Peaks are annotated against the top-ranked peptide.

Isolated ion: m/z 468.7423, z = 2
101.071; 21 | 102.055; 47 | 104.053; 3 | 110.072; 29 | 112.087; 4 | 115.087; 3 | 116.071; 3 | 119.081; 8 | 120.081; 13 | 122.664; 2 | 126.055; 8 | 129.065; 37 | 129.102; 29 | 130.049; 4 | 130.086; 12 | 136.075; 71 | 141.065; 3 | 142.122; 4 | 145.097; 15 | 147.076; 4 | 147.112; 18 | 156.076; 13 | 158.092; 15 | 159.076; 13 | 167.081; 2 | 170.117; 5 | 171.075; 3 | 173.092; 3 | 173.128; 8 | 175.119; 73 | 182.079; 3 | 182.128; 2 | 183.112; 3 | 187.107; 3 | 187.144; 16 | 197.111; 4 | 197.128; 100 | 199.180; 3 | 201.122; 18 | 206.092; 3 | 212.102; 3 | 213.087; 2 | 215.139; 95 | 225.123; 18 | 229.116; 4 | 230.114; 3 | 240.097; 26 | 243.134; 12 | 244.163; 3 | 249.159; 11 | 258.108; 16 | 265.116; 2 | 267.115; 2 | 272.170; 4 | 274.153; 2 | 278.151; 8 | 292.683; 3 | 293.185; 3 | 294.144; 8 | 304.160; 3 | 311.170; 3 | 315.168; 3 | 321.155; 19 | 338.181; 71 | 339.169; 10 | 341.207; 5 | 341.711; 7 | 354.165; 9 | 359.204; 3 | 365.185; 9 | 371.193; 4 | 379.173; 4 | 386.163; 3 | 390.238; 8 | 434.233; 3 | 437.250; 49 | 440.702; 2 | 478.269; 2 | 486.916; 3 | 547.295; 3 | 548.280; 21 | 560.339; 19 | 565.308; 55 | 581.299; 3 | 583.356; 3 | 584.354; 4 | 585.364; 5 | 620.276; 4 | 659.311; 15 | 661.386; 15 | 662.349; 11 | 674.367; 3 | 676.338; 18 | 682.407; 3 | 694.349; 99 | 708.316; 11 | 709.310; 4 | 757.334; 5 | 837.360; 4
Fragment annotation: 101.071 (immonium Q); 102.055 (a(1)); 112.087 (immonium R-NH3); 136.075 (immonium Y); 158.092 (y(1)-NH3); 175.119 (y(1)); 215.139 (a(2)); 225.123 (b(2)-H2O); 230.114 (internal-EQ-CO); 240.097 (internal-EQ-H2O); 243.134 (b(2)); 258.108 (internal-EQ); 321.155 (y(2)-NH3); 338.181 (y(2)); 339.169 (y(5)-NH3^2); 354.165 (b(3)-H2O); 371.193 (internal-IEQ); 437.250 (y(3)); 547.295 (y(4)-H2O); 548.280 (y(4)-NH3); 565.308 (y(4)); 676.338 (y(5)-H2O); 694.349 (y(5))
Proposed sequence: EIEQVYR
Confidence in the match: high, 99%
Alternatives: none
PTMs: none; Calculated mass: 935.4712 Da; Mass error: -1.3 ppm; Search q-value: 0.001; Source protein: Periphilin-1 (PPHLN1, Q8NEY8); Organism: Homo sapiens; Observed mass: 935.470 Da

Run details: Species: Homo sapiens. Recorded for this sample: material: cell lysate; extract: anti-vimentin immunoprecipitation. The enzyme used for digestion was trypsin. Fragment spectra were generated by HCD and measured on Q Exactive HF.